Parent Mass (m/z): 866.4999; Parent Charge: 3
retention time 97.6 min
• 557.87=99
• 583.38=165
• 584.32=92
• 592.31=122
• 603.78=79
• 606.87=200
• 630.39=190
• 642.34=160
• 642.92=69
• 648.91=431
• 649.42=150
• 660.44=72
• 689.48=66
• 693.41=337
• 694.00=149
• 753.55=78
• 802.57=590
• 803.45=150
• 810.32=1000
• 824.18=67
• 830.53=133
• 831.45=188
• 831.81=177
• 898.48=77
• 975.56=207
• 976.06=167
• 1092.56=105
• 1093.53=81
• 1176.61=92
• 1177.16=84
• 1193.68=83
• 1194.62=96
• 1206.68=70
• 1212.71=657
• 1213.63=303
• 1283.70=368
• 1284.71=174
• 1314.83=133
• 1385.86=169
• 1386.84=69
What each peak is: 630.39 = y6 | 830.53 = y8 +TV | 1212.71 = y12 | 606.87 = y12^2 | 1283.70 = y13 +A | 642.34 = y13^2 | 898.48 = y18^2 | 689.48 = b4 | 802.57 = b5 +L | 1314.83 = b10 | 1385.86 = b11 +A | 693.41 = b11^2 | 1176.61 = b21^2 | 975.56 = b17-H2O^2 | 803.45 = b5 13C | 1213.63 = y12 13C | 1284.71 = y13 13C | 1386.84 = b11 13C
Candidate sequences:
1. (tmtpro)-TLGLLPQSSIAPDGITVGDLVAR (90%)
Molecular formula: C109[13C]7H198N28[15N]2O36
Precursor error: +0.7 ppm
Bond coverage: 7 of 22
Source protein: ABC-type Fe3+-siderophore transport system, ATPase component (KY5_1686c, A0A291Q5I8)
Residues: 78-100
Taxon: Streptomyces formicae
Precursor neutral mass: 2596.478 Da
Order not shown by the fragments: T1-L4, P6-I10, P12-I15, T16-V17, G18-V21, A22-R23

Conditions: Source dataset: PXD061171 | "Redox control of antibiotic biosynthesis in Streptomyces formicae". Material from Streptomyces formicae was analysed. The sample: material: whole-cell biomass; medium: SFM agar; time: 5 days growth. Digestion protease: trypsin. Which instrument and fragmentation? Orbitrap Eclipse and CID. Fragment tolerance: 0.5 m/z.